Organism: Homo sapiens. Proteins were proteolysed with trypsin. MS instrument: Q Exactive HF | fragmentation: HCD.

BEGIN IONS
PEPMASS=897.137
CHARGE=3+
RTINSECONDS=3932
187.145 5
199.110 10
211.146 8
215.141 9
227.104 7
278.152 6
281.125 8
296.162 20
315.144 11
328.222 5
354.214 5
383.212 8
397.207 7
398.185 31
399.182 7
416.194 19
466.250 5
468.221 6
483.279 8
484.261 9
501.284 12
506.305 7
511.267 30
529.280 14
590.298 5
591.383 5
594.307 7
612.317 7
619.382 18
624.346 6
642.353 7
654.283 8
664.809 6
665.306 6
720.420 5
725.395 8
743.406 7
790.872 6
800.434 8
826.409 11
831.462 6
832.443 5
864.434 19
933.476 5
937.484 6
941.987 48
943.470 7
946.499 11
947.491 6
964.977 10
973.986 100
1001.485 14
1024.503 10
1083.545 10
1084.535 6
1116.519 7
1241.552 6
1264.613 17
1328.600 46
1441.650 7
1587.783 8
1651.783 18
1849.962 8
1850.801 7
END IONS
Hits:
1. AGWTIITPPTPIIPDDHPLWM[Oxidation]SSK [almost certain]
Monoisotopic mass: 2688.3622 Da; Share of listed intensity explained: 70%; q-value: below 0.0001; Protein match: Glycine amidinotransferase, mitochondrial (GATM, P50440); Organism: Homo sapiens; Neutral mass: 2688.389 Da
Annotation:
m/z 211.146: internal PI
m/z 296.162: internal TPP
m/z 315.144: b3
m/z 328.222: internal TII
m/z 397.207: internal TPPT
m/z 398.185: b4-H2O
m/z 416.194: b4
m/z 468.221: y4
m/z 501.284: a5
m/z 511.267: b5-H2O
m/z 529.280: b5
m/z 619.382: internal PPTPII
m/z 624.346: b6-H2O
m/z 642.353: b6
m/z 654.283: y5
m/z 664.809: y11^2
m/z 665.306: y11^2+i
m/z 725.395: b7-H2O
m/z 743.406: b7
m/z 800.434: y7-CH4SO
m/z 826.409: y14^2
m/z 864.434: y7
m/z 937.484: y8-CH4SO
m/z 941.987: y17-CH4SO^2
m/z 964.977: y17-H2O^2
m/z 973.986: y17^2
m/z 1001.485: y8
m/z 1024.503: y18^2
m/z 1116.519: y9
m/z 1328.600: y11
m/z 1441.650: y12
m/z 1651.783: y14